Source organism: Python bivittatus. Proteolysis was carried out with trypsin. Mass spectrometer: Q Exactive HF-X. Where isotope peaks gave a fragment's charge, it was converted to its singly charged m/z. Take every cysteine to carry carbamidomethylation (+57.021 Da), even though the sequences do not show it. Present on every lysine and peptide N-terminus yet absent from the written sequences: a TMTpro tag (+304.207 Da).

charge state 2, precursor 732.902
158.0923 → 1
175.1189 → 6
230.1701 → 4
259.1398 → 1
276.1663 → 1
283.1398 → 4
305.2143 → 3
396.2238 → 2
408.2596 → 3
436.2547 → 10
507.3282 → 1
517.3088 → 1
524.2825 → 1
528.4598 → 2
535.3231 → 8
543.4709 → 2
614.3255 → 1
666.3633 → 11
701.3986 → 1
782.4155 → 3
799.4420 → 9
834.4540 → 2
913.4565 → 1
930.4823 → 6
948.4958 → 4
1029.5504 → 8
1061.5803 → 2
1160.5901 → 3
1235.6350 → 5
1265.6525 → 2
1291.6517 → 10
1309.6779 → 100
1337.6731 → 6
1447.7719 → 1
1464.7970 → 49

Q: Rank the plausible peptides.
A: MVMPANLQTR
ID confidence: near certain
Next best: none

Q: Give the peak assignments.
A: 175.1189 y1+, 276.1663 y2+, 517.3088 y4+, 799.4420 y7+, 930.4823 y8+, 1029.5504 y9+, 436.2547 b1+, 535.3231 b2+, 666.3633 b3+, 834.4540 b5+, 948.4958 b6+, 1061.5803 b7+, 158.0923 y1-NH3+, 259.1398 y2-NH3+, 614.3255 y5-NH3+, 782.4155 y7-NH3+, 913.4565 y8-NH3+, 408.2596 a1+, 507.3282 a2+, 1464.7970 precursor+, 283.1398 PAN internal, 396.2238 PANL internal, 524.2825 PANLQ internal, 305.2143 whole tag

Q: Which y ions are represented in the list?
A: y1, y2, y4, y7, y8 and y9.

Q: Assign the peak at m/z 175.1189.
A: Identity of m/z 175.1189: y1+ - the last residue (R), charge 1+.